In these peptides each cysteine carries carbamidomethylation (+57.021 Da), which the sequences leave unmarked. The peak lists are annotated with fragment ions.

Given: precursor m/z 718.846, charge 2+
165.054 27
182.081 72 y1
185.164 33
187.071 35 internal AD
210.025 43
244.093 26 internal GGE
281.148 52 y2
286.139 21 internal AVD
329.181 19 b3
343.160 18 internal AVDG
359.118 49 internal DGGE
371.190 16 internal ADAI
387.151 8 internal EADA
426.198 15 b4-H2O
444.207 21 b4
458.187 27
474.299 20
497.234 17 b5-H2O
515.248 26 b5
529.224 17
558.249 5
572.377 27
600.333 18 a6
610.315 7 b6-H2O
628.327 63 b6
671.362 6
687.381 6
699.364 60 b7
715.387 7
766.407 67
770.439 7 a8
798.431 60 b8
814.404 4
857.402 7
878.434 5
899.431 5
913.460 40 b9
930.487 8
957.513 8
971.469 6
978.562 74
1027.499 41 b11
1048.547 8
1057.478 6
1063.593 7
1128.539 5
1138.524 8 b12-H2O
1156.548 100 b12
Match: KEADAIAVDGGEVY (prob. 99%)
Formula: C62H97N15O24; Bonds covered: 10 of 13

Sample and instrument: The analysed material came from Salmo salar. Sample conditions: material: blood plasma. Protease: trypsin. The instrument in this experiment was Q Exactive.